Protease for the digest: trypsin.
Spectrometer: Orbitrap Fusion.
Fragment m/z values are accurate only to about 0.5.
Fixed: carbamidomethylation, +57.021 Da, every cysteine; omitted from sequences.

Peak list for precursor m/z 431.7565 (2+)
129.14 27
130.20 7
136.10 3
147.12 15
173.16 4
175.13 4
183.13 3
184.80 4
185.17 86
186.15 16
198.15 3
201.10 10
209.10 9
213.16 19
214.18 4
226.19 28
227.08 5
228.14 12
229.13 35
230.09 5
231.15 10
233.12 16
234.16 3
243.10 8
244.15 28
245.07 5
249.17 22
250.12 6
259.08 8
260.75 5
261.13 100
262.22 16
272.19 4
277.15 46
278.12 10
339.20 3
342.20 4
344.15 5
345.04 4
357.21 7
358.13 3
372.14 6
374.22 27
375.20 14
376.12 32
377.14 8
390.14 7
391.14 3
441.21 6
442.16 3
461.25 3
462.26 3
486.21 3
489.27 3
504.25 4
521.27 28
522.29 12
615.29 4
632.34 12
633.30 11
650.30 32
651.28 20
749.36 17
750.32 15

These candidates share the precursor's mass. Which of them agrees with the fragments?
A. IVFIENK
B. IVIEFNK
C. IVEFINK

C, peptide IVEFINK.

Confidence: confident
Peak labels:
261.13,y2
185.17,a2
650.30,y5
244.15,y2-NH3
521.27,y4
129.14,y1-H2O
374.22,y3
213.16,b2
749.36,y6
147.12,y1
632.34,y5-H2O
522.29,y4+i
243.10,y2-H2O
357.21,y3-NH3
504.25,y4-NH3
342.20,b3
461.25,a4
489.27,b4